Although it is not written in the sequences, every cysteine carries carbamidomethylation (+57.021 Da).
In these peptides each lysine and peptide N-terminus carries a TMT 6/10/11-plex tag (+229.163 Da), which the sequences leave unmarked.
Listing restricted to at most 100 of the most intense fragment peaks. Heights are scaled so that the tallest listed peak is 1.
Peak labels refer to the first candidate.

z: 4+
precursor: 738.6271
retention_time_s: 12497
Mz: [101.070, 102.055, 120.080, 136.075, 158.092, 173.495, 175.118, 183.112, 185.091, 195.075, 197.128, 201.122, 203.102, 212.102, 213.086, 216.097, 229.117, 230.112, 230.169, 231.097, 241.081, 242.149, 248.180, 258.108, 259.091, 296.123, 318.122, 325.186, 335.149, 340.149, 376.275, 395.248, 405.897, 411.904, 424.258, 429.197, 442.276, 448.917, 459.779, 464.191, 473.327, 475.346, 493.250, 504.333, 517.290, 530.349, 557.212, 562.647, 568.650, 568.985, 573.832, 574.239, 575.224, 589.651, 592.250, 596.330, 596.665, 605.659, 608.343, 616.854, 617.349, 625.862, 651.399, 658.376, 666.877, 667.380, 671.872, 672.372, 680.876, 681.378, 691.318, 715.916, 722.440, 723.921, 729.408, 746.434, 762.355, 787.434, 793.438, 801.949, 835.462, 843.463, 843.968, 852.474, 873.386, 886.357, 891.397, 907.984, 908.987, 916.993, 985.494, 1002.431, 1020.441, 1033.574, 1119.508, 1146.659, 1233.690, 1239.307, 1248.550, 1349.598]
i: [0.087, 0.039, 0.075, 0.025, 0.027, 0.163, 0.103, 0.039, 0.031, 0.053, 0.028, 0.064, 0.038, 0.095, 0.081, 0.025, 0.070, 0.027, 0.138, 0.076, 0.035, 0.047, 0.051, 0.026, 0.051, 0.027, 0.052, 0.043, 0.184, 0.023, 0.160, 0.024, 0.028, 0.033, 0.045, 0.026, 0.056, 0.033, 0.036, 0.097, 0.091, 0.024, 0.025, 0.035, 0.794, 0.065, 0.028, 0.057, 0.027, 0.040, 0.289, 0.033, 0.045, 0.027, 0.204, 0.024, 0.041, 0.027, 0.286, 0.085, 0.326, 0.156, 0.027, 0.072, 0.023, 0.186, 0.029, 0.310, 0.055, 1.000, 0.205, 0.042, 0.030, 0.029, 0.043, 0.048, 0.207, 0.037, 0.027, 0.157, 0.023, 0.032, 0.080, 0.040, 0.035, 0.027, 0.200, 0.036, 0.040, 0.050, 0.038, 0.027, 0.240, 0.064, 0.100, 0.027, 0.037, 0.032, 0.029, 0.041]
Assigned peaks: 101.07 is imm Q; 102.06 is imm E; 158.09 is y1-NH3; 175.12 is y1; 183.11 is internal LS-H2O; 201.12 is internal LS; 203.10 is internal TE-CO; 212.10 is internal QT-H2O; 213.09 is internal TE-H2O; 216.10 is internal SQ; 229.12 is internal DL; 230.11 is internal QT; 230.17 is whole tag; 231.10 is internal TE; 241.08 is internal EE-H2O; 242.15 is internal QL; 258.11 is internal QE; 259.09 is internal EE; 318.12 is y2-NH3; 335.15 is y2; 424.26 is b3²⁺; 429.20 is internal EADL; 459.78 is b4²⁺; 464.19 is y3; 517.29 is b5²⁺; 573.83 is b6²⁺; 574.24 is y4-H2O; 575.22 is y4-NH3; 592.25 is y4; 608.34 is b7-H2O²⁺; 617.35 is b7²⁺; 672.37 is b8-H2O²⁺; 681.38 is b8²⁺; 691.32 is y5; 729.41 is b9-NH3²⁺; 762.36 is y6; 793.44 is b10-NH3²⁺; 801.95 is b10²⁺; 843.46 is b11-H2O²⁺; 852.47 is b11²⁺; 873.39 is y7-H2O; 891.40 is y7; 907.98 is b12-H2O²⁺; 916.99 is b12²⁺; 1002.43 is y8-H2O; 1020.44 is y8; 1033.57 is b5; 1119.51 is y9; 1146.66 is b6; 1233.69 is b7; 1248.55 is y10; 1349.60 is y11
Rank 1: KMEADLSQLQTEVEEAVQECR
Conf.: high
Molecular formula: C117[13C]8H209N31[15N]2O44S2
Calculated monoisotopic mass: 2950.4782 Da
Precursor error: +0.4 ppm
Intensity explained: 73%
Backbone bonds with an ion: 17 of 20
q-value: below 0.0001
Residues whose order the peaks leave open: K1-E3, L9-Q10

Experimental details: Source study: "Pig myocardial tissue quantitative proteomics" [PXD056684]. The sample was sourced from Sus scrofa domesticus. Protein digestion was performed with trypsin. Spectra from Orbitrap Fusion, fragmentation method HCD.